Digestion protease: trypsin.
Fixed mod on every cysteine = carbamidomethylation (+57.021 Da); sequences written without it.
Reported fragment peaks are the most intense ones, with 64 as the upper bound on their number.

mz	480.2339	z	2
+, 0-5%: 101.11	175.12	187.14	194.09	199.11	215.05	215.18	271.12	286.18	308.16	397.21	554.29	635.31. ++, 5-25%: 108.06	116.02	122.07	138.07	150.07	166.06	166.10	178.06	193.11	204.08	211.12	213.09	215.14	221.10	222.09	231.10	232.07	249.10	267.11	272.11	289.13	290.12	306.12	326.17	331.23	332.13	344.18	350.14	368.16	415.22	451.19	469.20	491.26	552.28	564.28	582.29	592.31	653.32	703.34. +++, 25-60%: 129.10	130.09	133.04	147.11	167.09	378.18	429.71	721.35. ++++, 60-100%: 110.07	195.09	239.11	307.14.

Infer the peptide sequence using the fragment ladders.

With m/z 480.2339 and charge 2+, the precursor has a neutral mass of 958.453 Da.

y ladder from the C-terminus, baseline water + proton = 19.018:
y1 147.11: +128.09 = K
y2 307.14: +160.03 = C(+57.02)
y3 378.18: +71.04 = A
y4 491.26: +113.08 = L/I
y5 592.31: +101.05 = T
y6 721.35: +129.04 = E
Subtract the last y ion from the whole peptide (MH+): 238.11 = a gap that could be H + T

The b-ion series, read from the N-terminus, with a start of 1.007 (one proton):
b2 239.11: +238.10 = a gap that could be H + T
b3 368.16: +129.05 = E
b4 469.20: +101.04 = T
b5 582.29: +113.09 = L/I
b6 653.32: +71.03 = A
Last b ion to whole peptide (MH+, less water): 288.13 = a gap that could be C(+57.02) + K

From these steps alone: [gap 238.10]ETLACK. Each L may be isoleucine.

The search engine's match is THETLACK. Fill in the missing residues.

238.10: TH, 238.107 by calculation
Its calculated mass is 958.454 Da, and the precursor gives 958.453.

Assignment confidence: high, 99%
Assigned peaks: 101.11 imm. K, 110.07 imm. H, 129.10 y1-H2O, 130.09 y1-NH3, 133.04 imm. C(cam), 147.11 y1, 187.14 internal-TL-CO, 211.12 a2, 213.09 internal-ET-H2O, 215.14 internal-TL, 221.10 b2-H2O, 231.10 internal-ET, 232.07 internal-AC, 239.11 b2, 249.10 internal-HE-H2O, 267.11 internal-HE, 286.18 internal-TLA, 289.13 y2-H2O, 290.12 y2-NH3, 307.14 y2, 326.17 internal-ETL-H2O, 344.18 internal-ETL, 350.14 b3-H2O, 368.16 b3, 378.18 y3, 415.22 internal-ETLA, 429.71 y7²⁺, 451.19 b4-H2O, 469.20 b4, 491.26 y4, 554.29 a5, 564.28 b5-H2O, 582.29 b5, 592.31 y5, 635.31 b6-H2O, 653.32 b6, 703.34 y6-H2O, 721.35 y6